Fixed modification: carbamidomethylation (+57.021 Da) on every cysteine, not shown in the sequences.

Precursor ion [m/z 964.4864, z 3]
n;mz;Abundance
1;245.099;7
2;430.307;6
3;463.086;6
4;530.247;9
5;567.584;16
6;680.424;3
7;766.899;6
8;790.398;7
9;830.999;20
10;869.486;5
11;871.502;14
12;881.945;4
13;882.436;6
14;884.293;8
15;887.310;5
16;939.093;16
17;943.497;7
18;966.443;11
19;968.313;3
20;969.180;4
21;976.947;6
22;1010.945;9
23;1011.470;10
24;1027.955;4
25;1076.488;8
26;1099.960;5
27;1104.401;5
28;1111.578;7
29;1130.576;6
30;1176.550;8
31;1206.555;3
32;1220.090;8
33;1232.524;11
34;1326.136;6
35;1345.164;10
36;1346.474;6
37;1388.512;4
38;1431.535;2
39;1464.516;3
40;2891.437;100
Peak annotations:
430.307: y4
871.502: y8
882.436: y16 2+
1220.090: y23 2+
869.486: b8
766.899: b15 2+
881.945: b17 2+
1111.578: b11-NH3
Peptide candidates: {"LKPNTPFAATSSM[Oxidation]GLETEEQEPSIIGK": "good, 90%"}
Molecular formula: C125H203N31O45S
Intensity explained: 15%
Cleavages seen: 7 of 26
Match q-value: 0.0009
Order not shown by the fragments: L1-N4, T5-A8, A9-S11, S12-L15, E16-T17, Q20-S23, I24-K27

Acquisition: Proteins were digested with trypsin. The data come from Q Exactive.